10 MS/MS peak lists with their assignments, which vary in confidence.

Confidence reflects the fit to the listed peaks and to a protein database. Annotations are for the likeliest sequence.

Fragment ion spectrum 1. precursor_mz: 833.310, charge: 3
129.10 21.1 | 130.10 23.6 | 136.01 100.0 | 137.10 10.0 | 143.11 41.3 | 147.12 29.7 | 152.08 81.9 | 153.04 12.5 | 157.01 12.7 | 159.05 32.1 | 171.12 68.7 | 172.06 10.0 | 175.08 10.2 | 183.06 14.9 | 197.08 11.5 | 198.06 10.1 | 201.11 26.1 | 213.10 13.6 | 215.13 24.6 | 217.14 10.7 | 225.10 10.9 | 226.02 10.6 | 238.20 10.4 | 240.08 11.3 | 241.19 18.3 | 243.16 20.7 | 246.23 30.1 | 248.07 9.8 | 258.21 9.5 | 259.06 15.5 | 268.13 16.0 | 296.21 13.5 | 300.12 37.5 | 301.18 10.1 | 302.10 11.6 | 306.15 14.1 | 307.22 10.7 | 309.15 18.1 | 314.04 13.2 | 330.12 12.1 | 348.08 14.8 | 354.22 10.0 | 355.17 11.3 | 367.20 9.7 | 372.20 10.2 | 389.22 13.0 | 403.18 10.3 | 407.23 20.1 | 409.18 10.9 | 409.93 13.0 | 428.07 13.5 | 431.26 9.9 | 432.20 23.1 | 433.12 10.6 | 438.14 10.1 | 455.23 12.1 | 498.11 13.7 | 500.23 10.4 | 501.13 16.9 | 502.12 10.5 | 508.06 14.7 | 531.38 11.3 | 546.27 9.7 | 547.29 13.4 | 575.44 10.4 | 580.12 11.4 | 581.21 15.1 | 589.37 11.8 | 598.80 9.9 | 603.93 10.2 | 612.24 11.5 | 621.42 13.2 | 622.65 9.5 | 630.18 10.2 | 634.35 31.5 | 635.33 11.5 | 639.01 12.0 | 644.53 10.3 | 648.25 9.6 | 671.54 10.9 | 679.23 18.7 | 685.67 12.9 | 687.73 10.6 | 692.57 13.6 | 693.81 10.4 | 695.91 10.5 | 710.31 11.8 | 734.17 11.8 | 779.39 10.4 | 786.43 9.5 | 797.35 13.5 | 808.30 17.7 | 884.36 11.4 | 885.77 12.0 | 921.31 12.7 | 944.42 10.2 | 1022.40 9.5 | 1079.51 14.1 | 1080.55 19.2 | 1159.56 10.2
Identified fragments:
* 147.12 = y1 +K
* 246.23 = y2 +V
* 432.20 = y3 +W
* 547.29 = y4 +D
* 634.35 = y5 +S
* 797.35 = y6 +Y
* 884.36 = y7 +S
* 171.12 = b2 +VA
* 300.12 = b3 +E
* 612.24 = b10²⁺
* 129.10 = y1-H2O
* 130.10 = y1-NH3
* 779.39 = y6-H2O
* 143.11 = a2
* 136.01 = immonium Y
* 159.05 = immonium W
* 635.33 = y5 isotope
Peptide matches:
- VAELEEEQS(ph)QGS(ph)S(ph)SYSDWVK 75%
- VAELEEEQS(ph)QGSS(ph)S(ph)YSDWVK 10%
- VAELEEEQS(ph)QGS(ph)SS(ph)YSDWVK 10%
- VAELEEEQSQGS(ph)S(ph)S(ph)YSDWVK 5%
Localization is not certain.

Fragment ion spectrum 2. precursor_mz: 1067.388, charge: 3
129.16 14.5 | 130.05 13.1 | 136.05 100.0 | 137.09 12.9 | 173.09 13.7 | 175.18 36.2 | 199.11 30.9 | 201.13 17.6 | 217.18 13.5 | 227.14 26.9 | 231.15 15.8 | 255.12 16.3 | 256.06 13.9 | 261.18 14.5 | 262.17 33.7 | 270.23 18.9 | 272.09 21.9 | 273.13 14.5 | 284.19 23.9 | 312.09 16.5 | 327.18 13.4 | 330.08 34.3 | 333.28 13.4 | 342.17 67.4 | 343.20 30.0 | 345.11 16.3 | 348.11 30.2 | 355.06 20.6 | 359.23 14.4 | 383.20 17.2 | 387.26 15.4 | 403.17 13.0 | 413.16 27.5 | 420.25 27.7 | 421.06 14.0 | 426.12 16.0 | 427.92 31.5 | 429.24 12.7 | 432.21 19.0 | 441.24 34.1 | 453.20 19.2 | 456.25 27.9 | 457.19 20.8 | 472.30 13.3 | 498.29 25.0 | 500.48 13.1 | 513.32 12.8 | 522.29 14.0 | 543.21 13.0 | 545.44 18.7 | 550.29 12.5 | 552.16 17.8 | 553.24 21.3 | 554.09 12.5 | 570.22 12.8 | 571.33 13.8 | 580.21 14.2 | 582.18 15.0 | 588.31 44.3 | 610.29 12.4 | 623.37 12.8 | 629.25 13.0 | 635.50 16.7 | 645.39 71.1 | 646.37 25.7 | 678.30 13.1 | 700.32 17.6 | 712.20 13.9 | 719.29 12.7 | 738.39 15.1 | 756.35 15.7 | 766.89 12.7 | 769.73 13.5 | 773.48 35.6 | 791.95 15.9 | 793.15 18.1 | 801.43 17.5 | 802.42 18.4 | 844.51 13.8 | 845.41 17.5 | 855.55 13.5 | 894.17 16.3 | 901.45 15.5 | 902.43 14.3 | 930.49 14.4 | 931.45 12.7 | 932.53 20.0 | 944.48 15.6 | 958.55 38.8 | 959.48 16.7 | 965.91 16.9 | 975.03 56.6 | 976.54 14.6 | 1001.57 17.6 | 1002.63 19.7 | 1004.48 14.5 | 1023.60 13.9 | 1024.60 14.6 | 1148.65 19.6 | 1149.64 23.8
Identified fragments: -
Peptide matches: no reliable match

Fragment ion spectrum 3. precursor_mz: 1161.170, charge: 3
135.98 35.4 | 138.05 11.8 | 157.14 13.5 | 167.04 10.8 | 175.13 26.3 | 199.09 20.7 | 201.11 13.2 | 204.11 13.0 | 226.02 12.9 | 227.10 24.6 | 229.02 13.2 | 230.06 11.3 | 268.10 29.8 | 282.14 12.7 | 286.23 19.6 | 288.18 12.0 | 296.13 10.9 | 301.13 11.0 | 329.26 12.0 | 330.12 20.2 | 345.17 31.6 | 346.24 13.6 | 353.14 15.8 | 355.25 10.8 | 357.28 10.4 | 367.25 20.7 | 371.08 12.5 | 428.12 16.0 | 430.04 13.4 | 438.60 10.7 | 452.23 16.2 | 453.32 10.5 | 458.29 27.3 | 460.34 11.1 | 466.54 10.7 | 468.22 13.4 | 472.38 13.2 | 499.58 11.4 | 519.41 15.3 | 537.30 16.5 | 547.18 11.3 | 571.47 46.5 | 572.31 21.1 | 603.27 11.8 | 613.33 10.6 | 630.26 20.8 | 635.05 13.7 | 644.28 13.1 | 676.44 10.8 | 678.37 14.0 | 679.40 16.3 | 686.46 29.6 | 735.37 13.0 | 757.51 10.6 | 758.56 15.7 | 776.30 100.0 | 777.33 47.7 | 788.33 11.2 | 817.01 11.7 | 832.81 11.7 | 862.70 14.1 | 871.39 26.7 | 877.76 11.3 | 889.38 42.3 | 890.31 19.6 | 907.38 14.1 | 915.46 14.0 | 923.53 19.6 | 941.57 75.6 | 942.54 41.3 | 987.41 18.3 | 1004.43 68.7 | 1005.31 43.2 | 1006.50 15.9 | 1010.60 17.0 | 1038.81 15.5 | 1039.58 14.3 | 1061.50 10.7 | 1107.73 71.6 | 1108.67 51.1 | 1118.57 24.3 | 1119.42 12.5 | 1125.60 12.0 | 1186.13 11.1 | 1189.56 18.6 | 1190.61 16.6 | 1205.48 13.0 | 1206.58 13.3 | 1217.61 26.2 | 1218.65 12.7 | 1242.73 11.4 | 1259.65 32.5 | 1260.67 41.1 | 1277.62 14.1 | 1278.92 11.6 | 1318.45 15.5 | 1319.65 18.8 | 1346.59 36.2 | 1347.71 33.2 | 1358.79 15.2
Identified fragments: -
Peptide matches: no peptide assigned

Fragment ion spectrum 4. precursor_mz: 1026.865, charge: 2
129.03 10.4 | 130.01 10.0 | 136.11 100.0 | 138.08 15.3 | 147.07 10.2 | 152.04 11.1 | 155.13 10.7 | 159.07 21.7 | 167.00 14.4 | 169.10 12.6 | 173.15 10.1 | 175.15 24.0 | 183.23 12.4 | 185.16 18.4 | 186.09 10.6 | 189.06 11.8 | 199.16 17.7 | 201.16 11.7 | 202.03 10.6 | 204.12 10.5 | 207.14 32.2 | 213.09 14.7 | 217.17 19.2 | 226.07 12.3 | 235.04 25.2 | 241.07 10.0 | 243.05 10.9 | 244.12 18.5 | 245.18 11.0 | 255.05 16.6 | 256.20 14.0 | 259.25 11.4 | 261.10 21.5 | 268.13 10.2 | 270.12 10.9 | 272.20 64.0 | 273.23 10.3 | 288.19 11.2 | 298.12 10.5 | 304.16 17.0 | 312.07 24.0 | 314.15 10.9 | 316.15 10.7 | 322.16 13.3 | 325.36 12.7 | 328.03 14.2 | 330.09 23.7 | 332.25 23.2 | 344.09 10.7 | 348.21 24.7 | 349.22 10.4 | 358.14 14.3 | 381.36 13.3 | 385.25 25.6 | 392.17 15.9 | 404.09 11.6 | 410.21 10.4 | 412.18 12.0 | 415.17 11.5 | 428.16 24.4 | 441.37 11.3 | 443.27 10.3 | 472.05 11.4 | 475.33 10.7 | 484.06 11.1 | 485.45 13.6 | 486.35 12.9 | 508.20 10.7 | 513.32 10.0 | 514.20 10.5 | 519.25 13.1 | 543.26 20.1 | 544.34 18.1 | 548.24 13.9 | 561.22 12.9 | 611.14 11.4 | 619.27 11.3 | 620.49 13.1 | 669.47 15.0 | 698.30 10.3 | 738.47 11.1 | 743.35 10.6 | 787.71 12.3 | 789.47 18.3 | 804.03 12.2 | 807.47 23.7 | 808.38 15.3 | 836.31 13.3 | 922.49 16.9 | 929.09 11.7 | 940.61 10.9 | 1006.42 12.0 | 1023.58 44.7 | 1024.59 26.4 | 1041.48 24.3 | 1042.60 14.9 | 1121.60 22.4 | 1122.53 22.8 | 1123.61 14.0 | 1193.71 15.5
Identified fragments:
* 175.15 = y1 +R
* 272.20 = y2 +P
* 385.25 = y3 +L
* 543.26 = y5 +GT
* 235.04 = b2 +SF
* 322.16 = b3 +S
* 836.31 = y8-H3PO4
* 217.17 = b2-H2O
* 304.16 = b3-H2O
* 548.24 = b5-H2O
* 619.27 = b6-H2O
* 207.14 = a2
Peptide matches:
- SFSEDAVT(ph)DSS(ph)GS(ph)GTLPR 45%
- SFSEDAVTDS(ph)S(ph)GS(ph)GTLPR 30%
- SFSEDAVT(ph)DS(ph)SGS(ph)GTLPR 15%
Localization is not certain.

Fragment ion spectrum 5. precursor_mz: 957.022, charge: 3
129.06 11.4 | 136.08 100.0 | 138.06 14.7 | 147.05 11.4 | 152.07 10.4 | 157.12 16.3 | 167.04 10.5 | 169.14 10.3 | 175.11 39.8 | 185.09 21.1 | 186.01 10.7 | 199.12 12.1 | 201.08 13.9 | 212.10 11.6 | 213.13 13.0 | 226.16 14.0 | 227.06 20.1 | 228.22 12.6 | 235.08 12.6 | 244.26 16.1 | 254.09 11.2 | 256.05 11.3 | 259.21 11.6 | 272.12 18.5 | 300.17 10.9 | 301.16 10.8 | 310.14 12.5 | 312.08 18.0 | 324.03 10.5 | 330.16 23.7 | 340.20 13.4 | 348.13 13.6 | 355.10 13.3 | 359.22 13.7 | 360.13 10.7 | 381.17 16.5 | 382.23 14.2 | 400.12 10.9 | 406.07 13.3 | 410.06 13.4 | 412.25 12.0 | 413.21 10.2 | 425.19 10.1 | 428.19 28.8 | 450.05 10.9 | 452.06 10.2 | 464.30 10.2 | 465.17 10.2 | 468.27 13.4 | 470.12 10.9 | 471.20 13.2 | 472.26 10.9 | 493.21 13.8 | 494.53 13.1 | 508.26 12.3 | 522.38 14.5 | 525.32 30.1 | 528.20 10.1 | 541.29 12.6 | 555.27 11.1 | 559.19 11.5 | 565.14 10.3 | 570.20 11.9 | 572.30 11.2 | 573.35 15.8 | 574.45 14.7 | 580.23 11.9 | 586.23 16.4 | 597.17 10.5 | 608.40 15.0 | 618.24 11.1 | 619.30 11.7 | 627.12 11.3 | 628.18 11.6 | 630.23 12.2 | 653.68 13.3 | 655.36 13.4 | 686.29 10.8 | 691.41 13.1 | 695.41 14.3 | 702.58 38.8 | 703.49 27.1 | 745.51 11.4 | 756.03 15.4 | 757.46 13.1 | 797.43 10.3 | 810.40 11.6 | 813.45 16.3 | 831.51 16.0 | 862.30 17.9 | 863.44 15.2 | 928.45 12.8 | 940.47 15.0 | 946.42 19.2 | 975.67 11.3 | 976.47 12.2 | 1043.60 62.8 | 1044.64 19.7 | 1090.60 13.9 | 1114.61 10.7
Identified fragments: -
Peptide matches: no reliable match

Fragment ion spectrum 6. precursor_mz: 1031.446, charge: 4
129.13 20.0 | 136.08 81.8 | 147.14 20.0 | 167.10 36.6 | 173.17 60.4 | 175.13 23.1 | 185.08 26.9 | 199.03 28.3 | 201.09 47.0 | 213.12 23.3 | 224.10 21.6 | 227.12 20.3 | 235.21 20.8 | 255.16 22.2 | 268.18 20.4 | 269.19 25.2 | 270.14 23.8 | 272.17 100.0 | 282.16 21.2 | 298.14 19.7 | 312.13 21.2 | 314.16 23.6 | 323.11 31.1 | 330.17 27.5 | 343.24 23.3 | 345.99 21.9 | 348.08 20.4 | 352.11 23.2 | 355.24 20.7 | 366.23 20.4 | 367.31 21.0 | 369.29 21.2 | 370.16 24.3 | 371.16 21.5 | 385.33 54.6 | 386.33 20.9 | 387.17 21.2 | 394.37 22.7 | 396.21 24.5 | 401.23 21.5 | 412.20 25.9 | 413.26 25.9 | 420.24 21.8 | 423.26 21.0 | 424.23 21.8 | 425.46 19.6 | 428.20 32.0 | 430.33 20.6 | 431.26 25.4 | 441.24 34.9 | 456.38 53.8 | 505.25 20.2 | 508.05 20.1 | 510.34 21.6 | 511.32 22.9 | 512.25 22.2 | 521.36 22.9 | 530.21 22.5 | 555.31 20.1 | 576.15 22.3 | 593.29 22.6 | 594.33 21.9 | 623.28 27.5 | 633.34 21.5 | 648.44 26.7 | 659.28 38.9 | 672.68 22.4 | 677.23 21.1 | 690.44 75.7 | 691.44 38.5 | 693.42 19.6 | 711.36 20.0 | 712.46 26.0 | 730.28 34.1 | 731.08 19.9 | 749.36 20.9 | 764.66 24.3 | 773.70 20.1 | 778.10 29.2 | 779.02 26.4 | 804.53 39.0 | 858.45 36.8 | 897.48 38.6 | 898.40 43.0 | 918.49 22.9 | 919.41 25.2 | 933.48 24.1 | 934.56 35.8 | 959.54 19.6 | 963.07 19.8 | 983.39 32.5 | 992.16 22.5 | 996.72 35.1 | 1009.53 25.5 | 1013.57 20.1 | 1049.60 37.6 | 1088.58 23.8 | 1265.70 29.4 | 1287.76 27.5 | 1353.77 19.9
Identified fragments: -
Peptide matches: not identified

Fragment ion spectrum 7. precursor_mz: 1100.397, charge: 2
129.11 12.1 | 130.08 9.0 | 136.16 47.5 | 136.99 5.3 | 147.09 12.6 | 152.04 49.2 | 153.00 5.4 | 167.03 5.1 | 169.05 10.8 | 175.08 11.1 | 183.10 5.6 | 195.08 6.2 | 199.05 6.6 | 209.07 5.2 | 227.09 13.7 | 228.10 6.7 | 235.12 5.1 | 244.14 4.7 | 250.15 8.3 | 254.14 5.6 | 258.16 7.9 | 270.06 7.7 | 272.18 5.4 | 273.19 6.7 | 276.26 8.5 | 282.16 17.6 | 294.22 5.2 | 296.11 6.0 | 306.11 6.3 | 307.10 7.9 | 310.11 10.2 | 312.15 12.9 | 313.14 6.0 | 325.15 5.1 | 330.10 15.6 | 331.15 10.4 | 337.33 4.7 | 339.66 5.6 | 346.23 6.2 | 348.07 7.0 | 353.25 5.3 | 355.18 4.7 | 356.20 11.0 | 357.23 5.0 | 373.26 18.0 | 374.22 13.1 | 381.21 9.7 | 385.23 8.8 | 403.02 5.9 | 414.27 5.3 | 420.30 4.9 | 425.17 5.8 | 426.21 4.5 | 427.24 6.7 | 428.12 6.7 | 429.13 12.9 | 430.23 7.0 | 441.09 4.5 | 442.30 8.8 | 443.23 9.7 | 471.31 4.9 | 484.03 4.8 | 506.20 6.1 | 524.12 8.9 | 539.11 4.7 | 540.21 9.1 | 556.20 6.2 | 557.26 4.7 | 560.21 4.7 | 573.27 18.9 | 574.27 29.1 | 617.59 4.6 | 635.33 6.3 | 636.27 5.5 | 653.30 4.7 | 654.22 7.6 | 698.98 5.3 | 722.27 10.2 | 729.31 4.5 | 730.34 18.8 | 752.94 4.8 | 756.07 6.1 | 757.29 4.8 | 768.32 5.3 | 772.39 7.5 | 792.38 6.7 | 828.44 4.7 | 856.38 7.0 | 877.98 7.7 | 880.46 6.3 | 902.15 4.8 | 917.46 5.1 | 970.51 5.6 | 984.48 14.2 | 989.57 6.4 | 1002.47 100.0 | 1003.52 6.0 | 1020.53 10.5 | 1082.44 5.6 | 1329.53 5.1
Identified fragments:
* 147.09 = y1 +K
* 276.26 = y2 +E
* 506.20 = y4 +DD
* 635.33 = y5 +E
* 722.27 = y6 +S
* 730.34 = y13²⁺
* 169.05 = b2 +AP
* 282.16 = b3 +L
* 381.21 = b4 +V
* 828.44 = b9
* 1082.44 = b11 +S(ph)S
* 129.11 = y1-H2O
* 258.16 = y2-H2O
* 152.04 = b2-NH3
* 984.48 = b11-H3PO4
* 254.14 = a3
* 353.25 = a4
Peptide matches:
- APLVASDSSS(ph)SGGS(ph)DSEDDEK 35%
- APLVASDSSSS(ph)GGS(ph)DSEDDEK 25%
- APLVASDSS(ph)SSGGS(ph)DSEDDEK 5%
- APLVASDSSS(ph)SGGSDS(ph)EDDEK 5%
- anything else 30%
Localization is not certain.

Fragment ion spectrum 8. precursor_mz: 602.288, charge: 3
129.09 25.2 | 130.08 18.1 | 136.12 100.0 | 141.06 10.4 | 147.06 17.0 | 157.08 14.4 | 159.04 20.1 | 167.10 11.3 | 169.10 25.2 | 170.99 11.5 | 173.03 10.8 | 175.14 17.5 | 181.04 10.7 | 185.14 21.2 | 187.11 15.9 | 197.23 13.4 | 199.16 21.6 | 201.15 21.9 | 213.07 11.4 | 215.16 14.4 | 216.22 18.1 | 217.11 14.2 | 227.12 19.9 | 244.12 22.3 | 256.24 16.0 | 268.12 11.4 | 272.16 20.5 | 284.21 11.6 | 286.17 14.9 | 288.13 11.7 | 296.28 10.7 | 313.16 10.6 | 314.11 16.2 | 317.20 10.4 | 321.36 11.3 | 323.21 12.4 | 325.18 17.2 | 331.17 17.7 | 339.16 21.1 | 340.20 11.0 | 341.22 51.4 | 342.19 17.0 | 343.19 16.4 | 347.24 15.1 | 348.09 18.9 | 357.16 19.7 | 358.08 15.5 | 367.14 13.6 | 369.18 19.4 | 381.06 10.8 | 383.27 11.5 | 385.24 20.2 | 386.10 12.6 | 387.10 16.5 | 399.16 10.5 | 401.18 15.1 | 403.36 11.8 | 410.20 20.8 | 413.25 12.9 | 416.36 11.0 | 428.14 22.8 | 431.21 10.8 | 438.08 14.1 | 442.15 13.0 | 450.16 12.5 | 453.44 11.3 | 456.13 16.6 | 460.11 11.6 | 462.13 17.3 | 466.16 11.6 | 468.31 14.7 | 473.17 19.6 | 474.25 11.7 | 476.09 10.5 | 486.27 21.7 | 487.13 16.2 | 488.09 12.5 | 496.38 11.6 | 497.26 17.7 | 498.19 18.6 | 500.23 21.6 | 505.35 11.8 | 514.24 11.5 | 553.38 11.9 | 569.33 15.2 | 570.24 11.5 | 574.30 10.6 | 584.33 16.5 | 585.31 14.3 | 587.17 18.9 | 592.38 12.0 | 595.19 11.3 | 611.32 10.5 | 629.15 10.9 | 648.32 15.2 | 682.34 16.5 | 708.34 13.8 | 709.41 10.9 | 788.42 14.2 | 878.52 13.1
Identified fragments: -
Peptide matches: none found

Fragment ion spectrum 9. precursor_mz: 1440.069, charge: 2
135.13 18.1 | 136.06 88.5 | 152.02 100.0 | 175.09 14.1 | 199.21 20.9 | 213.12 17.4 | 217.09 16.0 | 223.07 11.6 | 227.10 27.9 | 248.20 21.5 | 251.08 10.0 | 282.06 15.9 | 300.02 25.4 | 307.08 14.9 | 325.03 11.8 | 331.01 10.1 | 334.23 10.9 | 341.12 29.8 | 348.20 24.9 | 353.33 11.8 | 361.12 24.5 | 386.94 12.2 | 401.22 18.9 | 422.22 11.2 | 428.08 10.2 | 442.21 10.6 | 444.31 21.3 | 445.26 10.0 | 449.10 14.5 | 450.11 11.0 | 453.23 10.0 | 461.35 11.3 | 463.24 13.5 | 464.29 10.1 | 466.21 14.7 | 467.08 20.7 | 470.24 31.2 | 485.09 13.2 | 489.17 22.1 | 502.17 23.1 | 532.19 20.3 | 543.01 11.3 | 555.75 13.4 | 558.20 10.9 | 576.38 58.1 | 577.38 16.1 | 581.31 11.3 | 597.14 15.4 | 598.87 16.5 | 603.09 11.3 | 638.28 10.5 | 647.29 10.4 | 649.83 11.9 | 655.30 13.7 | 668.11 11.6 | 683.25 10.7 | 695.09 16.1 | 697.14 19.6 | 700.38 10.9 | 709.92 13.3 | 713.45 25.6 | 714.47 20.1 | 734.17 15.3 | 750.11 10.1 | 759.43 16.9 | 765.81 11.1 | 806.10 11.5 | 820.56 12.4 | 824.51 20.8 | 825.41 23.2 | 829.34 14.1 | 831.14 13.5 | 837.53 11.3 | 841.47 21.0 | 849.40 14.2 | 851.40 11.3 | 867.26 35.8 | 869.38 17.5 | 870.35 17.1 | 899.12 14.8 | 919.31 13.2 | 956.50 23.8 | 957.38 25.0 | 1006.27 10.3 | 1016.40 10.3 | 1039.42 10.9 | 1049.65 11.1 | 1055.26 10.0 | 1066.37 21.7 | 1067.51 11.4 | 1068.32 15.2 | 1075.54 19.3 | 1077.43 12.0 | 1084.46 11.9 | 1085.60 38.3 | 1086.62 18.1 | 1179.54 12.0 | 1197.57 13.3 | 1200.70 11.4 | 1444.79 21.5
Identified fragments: -
Peptide matches: not identified

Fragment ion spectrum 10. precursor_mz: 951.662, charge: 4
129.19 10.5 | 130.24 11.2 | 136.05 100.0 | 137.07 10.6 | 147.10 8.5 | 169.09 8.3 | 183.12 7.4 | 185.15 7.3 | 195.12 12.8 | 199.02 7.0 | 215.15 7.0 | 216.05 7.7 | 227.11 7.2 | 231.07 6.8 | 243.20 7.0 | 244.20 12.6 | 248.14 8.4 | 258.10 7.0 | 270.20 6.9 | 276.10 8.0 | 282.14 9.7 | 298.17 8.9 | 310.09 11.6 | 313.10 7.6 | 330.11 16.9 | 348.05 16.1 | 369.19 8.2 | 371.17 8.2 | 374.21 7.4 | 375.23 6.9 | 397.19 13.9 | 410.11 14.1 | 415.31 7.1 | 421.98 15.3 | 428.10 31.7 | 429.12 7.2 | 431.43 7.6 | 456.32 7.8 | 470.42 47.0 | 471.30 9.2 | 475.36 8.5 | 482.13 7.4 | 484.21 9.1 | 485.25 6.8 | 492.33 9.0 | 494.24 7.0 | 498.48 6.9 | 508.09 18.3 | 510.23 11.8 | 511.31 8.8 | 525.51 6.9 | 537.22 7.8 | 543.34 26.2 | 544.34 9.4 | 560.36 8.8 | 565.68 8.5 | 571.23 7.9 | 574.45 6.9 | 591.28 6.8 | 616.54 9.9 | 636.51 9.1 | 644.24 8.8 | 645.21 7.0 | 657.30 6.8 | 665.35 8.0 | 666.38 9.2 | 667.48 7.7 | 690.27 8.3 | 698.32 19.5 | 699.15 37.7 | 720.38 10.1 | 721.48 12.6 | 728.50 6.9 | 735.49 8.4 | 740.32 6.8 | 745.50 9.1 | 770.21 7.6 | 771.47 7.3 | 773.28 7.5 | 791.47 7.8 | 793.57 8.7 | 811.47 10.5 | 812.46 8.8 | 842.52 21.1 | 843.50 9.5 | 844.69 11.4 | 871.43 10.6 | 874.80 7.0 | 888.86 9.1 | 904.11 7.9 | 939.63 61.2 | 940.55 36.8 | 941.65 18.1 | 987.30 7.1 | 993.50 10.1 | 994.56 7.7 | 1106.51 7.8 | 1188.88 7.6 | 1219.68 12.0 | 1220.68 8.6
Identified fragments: -
Peptide matches: none found

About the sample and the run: Species sampled: Mus musculus. Analysis was carried out on Orbitrap Fusion Lumos. Low-resolution MS/MS; allow 0.5 m/z on fragment masses.